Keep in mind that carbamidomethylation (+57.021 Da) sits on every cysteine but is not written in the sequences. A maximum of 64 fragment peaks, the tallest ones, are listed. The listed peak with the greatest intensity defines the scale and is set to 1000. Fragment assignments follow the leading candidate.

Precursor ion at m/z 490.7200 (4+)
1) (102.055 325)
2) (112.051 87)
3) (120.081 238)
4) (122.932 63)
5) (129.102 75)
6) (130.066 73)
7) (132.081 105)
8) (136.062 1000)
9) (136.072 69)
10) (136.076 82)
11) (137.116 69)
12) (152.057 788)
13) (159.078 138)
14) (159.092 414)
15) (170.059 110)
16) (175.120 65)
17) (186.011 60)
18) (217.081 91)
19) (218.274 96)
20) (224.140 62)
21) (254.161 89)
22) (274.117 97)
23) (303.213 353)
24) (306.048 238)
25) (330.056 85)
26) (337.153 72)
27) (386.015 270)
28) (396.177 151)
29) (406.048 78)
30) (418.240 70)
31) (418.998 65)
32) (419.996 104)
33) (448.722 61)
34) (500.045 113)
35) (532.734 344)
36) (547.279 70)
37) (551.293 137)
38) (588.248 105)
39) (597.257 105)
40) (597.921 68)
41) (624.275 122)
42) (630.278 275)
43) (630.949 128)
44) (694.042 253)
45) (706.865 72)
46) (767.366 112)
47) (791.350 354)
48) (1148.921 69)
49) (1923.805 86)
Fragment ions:
175.120  y1 +R
303.213  y2 +K
418.240  y3 +D
547.279  y4 +E
791.350  y6 +DE
396.177  y6++
532.734  y8++ +SW
597.257  y9++ +E
597.921  y14+++
630.278  y15+++ +P
551.293  b5
767.366  b7 +SE
588.248  y9-H2O++
102.055  imm E
159.092  imm W
Match: APRPQ(deam)SEESWDEEDKR [good, 90%]
Intensity explained: 36%; Backbone bonds with an ion: 10 of 15; Source protein: Secretogranin-1 (CHGB, P05060); Protein positions: 372-387; Organism: Homo sapiens; Neutral mass: 1958.851 Da; Stretches of unproven order: R3-Q5, S6-E7, S9-W10, D11-E12

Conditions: Sample species: Homo sapiens. Protein cleavage by trypsin. Fragmentation technique: HCD.